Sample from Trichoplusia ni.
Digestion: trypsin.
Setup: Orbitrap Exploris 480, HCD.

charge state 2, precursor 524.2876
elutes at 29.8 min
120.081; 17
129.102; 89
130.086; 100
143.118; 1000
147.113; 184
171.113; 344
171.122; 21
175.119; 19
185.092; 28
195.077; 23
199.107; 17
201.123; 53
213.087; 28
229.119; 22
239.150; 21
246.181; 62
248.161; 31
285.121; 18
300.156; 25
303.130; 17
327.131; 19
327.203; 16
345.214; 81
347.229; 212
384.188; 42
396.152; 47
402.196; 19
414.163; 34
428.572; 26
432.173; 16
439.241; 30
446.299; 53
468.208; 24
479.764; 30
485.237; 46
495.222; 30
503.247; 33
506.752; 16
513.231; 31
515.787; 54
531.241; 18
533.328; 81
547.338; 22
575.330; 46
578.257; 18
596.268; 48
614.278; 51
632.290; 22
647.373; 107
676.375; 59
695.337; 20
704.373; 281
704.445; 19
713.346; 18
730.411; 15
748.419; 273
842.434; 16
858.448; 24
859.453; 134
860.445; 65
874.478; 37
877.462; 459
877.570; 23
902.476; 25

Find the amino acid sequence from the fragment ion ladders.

Taking the precursor at m/z 524.2876 with its charge of 2+, we get a neutral mass of 1046.561 Da.

y series | from C-terminus | start H2O + H+ (19.018):
y1 147.113: +128.095 = K
y2 246.181: +99.068 = V
y3 347.229: +101.048 = T
y4 446.299: +99.070 = V
y5 533.328: +87.029 = S
y6 647.373: +114.045 = N
y7 748.419: +101.046 = T
y8 877.462: +129.043 = E
Taking the last y ion from MH+ leaves 170.11 = maybe A + V, or G + L/I; order not shown

b-ion series, N-terminus onward, starting at 1.007 (a proton):
b2 171.113: +170.106 = maybe A + V, or G + L/I; order not shown
b3 300.156: +129.043 = E

That gives [gap 170.106]ETNSVTVK; these steps do not settle the rest.

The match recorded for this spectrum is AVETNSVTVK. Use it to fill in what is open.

Gap 170.106 -> AV (170.106)
Its calculated mass is 1046.561 Da, and the precursor gives 1046.561.

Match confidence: very high, 99%
Assigned peaks: 147.113: y1, 246.181: y2, 347.229: y3, 446.299: y4, 533.328: y5, 647.373: y6, 748.419: y7, 877.462: y8, 171.113: b2, 300.156: b3, 129.102: y1-H2O, 130.086: y1-NH3, 730.411: y7-H2O, 859.453: y8-H2O, 479.764: y9-H2O^2, 143.118: a2, 201.123: internal-VT, 229.119: internal-VE, 285.121: internal-TNS-H2O, 303.130: internal-TNS, 402.196: internal-TNSV, 432.173: internal-ETNS